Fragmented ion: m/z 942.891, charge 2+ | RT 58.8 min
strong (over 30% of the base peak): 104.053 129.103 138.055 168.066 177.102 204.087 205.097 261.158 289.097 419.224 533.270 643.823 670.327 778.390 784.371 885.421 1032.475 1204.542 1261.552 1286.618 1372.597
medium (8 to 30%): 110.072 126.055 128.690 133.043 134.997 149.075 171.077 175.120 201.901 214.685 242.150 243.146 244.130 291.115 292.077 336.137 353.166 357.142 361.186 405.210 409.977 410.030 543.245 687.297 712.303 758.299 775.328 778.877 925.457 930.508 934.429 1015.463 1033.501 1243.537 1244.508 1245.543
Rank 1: GFMC(cam)QGGDFTNHNGTGGK (0.99)
Formula: C77H113N25O27S2
Monoisotopic mass: 1883.7679 Da
Intensity explained: 50%
Cleavages seen: 11 of 17
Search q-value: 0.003
Measured neutral mass: 1883.767 Da
Residues the ladder does not order: G1-F2, C4-Q5, G7-D8, G14-T15, G16-K18
Peak annotations:
- y(13), 1261.55
- y(6), 533.27
- y(9), 885.42
- imm M, 104.05
- y(14)-NH3, 1372.60
- b(2), 205.10
- internal C(cam)Q, 289.10
- y(7), 670.33
- a(2), 177.10
- y(8), 784.37
- y(10), 1032.48
- y(3), 261.16
- y(1)-H2O, 129.10
- y(5), 419.22
- y(12), 1204.54
- y(15)^2, 775.33
- b(3), 336.14
- imm H, 110.07
- internal MC(cam), 292.08
- y(13)-NH3, 1244.51
- y(3)-H2O, 243.15
- y(10)-NH3, 1015.46
- y(13)-H2O, 1243.54
- y(3)-NH3, 244.13
- imm C(cam), 133.04

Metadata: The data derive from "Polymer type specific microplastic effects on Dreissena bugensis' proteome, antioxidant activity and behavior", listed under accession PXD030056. The sample originates from Dreissena rostriformis bugensis. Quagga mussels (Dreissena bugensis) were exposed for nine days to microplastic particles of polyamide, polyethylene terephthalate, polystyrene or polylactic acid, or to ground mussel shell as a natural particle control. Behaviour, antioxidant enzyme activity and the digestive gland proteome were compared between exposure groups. Sample details: material: digestive gland. The proteins had been digested by trypsin. Data acquired on Q Exactive HF-X.